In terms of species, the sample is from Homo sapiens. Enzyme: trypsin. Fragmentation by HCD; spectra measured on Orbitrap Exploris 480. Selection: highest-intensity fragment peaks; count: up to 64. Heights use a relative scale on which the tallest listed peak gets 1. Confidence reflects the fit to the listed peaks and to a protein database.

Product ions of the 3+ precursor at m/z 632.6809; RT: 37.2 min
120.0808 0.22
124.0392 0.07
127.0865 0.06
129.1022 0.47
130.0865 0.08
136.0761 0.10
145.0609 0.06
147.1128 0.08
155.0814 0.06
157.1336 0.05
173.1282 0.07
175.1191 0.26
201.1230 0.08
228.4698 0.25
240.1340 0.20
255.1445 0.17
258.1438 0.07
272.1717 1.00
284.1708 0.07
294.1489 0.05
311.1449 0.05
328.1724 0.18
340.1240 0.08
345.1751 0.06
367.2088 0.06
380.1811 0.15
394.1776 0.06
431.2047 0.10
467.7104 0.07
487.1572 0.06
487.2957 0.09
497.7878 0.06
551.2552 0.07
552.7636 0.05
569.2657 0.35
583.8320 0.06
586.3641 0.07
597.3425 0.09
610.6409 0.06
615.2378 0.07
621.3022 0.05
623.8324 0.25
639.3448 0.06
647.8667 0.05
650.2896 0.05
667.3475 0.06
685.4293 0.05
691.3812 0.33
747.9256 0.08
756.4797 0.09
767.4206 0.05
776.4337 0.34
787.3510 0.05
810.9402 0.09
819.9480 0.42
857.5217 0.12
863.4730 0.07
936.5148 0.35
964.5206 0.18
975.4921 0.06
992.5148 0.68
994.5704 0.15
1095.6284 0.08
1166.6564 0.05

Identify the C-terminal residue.
It is arginine (R).

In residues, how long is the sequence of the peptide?
The peptide has 19 residues.

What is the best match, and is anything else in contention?
GSLSGLSQATHTAVVSKPR
Match probability: 99%
Competing matches: none

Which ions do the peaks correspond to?
145.0609 [b2], 173.1282 [int. SL-CO], 175.1191 [y1], 201.1230 [int. SL], 240.1340 [b3-H2O], 255.1445 [y2-NH3], 258.1438 [b3], 272.1717 [y2], 345.1751 [b4], 487.2957 [y4], 497.7878 [y9^2], 583.8320 [y11^2], 586.3641 [y5], 639.3448 [y12-NH3^2], 647.8667 [y12^2], 685.4293 [y6], 691.3812 [y13^2], 747.9256 [y14^2], 756.4797 [y7], 767.4206 [y15-H2O^2], 776.4337 [y15^2], 810.9402 [y16-H2O^2], 819.9480 [y16^2], 857.5217 [y8], 994.5704 [y9], 1095.6284 [y10], 1166.6564 [y11]

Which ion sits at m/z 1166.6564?
At m/z 1166.6564: y11, corresponding to the last 11 residues (ATHTAVVSKPR), charge 1+.

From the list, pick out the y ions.
y1, y2, y4, y5, y6, y7, y8, y9, y10, y11, y12, y13, y14, y15 and y16.

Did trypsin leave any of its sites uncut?
None were missed.